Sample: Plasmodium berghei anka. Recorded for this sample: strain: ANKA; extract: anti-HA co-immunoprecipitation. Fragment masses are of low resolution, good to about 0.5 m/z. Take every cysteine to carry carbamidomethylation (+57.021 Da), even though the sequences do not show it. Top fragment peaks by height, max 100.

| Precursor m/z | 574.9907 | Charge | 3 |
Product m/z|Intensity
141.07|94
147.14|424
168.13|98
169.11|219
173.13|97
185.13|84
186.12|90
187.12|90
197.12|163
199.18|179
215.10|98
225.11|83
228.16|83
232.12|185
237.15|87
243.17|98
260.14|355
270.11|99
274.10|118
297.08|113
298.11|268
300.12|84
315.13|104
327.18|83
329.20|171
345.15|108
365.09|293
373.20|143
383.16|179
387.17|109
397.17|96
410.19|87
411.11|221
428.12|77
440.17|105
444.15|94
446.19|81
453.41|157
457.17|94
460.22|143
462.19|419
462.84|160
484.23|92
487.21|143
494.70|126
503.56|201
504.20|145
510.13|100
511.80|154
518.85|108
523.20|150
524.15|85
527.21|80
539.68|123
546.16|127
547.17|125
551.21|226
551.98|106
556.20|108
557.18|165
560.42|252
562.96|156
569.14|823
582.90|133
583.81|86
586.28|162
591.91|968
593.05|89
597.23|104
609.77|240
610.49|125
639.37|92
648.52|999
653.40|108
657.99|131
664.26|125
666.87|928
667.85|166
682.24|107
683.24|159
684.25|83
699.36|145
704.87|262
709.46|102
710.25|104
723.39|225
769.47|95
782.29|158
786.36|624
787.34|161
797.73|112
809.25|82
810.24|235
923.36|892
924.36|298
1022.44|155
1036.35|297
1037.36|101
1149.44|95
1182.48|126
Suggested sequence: QGELLCVHSIVNIIK
Match probability: 99%
Elemental formula: C76H131N21O22S
Bonds covered: 13 of 14
Observed mass: 1721.950 Da
Order not shown by the fragments: Q1-G2
Ion assignments:
ion	m/z
y1	147.14
b2	186.12
y2	260.14
b3-H2O	297.08
b3	315.13
y3	373.20
b4-NH3	411.11
b4	428.12
y8(2+)	462.19
y4	487.21
y9(2+)	511.80
b5-H2O	523.20
y5	586.28
y10(2+)	591.91
y11(2+)	648.52
b12-H2O(2+)	666.87
b6-H2O	683.24
b6-H2O M+1	684.25
y6	699.36
y12(2+)	704.87
y7	786.36
y7 M+1	787.34
y8	923.36
y8 M+1	924.36
y9	1022.44
y10	1182.48